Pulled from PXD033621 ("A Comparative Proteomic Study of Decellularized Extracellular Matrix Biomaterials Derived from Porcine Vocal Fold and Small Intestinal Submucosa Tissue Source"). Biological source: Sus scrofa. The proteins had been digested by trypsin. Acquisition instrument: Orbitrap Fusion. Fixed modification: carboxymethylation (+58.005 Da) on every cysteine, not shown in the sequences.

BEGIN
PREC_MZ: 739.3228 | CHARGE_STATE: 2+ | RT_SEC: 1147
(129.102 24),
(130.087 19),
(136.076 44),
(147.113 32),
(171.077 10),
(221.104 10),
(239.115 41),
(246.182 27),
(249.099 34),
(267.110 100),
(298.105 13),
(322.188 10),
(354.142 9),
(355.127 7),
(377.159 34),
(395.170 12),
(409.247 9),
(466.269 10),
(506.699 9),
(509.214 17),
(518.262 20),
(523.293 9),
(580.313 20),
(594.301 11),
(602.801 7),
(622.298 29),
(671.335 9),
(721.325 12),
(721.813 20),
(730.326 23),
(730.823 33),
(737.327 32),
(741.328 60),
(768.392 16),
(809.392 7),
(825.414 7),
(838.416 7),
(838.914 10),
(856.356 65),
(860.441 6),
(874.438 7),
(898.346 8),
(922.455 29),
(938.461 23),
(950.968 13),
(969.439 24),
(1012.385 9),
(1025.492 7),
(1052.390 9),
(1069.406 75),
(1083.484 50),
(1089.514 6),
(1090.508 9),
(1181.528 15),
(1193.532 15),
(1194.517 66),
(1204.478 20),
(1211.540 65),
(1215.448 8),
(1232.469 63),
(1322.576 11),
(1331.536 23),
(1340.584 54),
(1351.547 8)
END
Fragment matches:
  147.113 y1
  246.182 y2
  409.247 y3
  466.269 y4
  523.293 y5
  580.313 y6
  741.328 y7
  856.356 y8
  969.439 y9
  1083.484 y10
  1211.540 y11
  1340.584 y12
  267.110 b2
  395.170 b3
  509.214 b4
  622.298 b5
  737.327 b6
  898.346 b7
  1012.385 b9
  506.699 b9^2+
  1069.406 b10
  1232.469 b11
  1331.536 b12
  129.102 y1-H2O
  130.087 y1-NH3
  1193.532 y11-H2O
  1194.517 y11-NH3
  1322.576 y12-H2O
  249.099 b2-H2O
  377.159 b3-H2O
  1052.390 b10-NH3
  1215.448 b11-NH3
  239.115 a2
  594.301 a5
  1204.478 a11
  730.326 precursor-H2O^2+
  136.076 imm(Y)
  730.823 precursor-H2O^2+ isotope
Matches: {"HEQNIDCGGGYVK": "99%"}
Elemental formula: C61H92N18O23S | Calculated monoisotopic mass: 1476.6303 Da | Error: +0.5 ppm | Bond coverage: 12 of 12 | Protein: Calreticulin (CALR, P28491) | Taxon: Sus scrofa | Observed mass: 1476.631 Da